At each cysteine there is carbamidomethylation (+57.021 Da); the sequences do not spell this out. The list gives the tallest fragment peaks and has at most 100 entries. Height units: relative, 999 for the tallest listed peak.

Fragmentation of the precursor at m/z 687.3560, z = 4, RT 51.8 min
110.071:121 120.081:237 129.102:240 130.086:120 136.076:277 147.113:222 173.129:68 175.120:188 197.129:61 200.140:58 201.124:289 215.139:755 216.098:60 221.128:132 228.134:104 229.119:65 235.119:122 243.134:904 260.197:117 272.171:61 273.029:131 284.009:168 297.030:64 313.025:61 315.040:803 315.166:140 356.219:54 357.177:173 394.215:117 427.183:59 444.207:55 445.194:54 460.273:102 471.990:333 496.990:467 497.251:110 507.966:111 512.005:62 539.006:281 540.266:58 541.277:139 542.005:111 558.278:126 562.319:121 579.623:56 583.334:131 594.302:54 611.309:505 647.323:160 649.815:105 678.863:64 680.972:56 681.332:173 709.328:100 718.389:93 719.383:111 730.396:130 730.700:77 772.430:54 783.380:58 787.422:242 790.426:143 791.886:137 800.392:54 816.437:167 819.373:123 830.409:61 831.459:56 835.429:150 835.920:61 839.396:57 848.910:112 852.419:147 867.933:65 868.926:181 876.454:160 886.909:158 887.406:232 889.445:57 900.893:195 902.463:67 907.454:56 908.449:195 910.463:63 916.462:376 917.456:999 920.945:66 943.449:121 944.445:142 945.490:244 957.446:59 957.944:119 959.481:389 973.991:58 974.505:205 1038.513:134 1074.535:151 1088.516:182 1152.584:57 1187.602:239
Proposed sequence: LELSNLEIPHQGVQVEGDGFSHAIR at M+1 (more likely than not, 80%) or LELSN(+0.98)LEIPHQGVQVEGDGFSHAIR (less likely, 10%)
A deamidated peptide is hard to tell from a heavier isotope of the unmodified one.
Assignments for the leading candidate:
immonium H	110.071
immonium F	120.081
y1	175.120
a2	215.139
b2	243.134
LSN internal	315.166
b3	356.219
NLE internal	357.177
y7^2+	394.215
ELSN internal	444.207
b5-NH3	540.266
y16^3+	579.623
y5	583.334
y11^2+	594.302
PHQGVQ internal	647.323
y12-NH3^2+	649.815
y6	730.396
y7	787.422
y15-NH3^2+	791.886
y15^2+	800.392
y16^2+	868.926
y8	902.463
y17-H2O^2+	908.449
y17^2+	917.456
y9	959.481
y18^2+	973.991
y19^2+	1038.513
y10	1088.516
y11	1187.602

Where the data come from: The biological material was derived from Homo sapiens. The sample was digested using trypsin. For these spectra the fragmentation method was HCD.